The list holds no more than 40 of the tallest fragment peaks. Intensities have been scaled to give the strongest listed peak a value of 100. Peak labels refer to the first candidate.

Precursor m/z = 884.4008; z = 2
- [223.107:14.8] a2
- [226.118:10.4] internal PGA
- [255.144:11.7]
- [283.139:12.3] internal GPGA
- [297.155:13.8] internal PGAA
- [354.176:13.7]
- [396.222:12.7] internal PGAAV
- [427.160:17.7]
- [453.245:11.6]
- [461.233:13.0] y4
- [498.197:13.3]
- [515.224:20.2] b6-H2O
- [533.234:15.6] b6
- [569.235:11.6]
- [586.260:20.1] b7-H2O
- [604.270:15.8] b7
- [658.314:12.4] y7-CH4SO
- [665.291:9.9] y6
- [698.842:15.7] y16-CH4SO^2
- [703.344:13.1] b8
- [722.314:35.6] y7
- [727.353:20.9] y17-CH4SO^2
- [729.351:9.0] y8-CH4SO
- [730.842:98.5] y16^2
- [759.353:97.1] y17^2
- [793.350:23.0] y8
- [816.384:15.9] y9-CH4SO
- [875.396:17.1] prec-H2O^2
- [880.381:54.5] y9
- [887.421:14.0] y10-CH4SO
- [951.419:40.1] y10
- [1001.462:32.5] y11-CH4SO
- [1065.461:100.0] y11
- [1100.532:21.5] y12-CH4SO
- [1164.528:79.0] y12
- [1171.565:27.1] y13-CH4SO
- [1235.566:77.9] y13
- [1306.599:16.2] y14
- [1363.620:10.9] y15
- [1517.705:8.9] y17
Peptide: SYGPGAAVNASAGGM(ox)GQEK (99%)
Modifications: oxidation on M15 | Formula: C72H114N22O28S | Calculated monoisotopic mass: 1766.7894 Da | Bond coverage: 13 of 18 | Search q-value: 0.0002 | Protein: cAMP-dependent protein kinase regulatory subunit (FGENESH: predicted gene_6.472, A0A0K3CD72) | Protein's organism: Rhodotorula toruloides | Order taken from the database: S1-Y2, G14-M15, G16-K19

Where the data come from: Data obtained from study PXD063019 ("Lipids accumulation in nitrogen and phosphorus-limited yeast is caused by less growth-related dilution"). Species listed for the study: Yarrowia lipolytica and Rhodotorula toruloides. The sample: strain: IFO0880; material: cells; method: label-free data-dependent acquisition, Orbitrap Fusion Lumos. Enzyme used for proteolysis: trypsin. These are HCD spectra.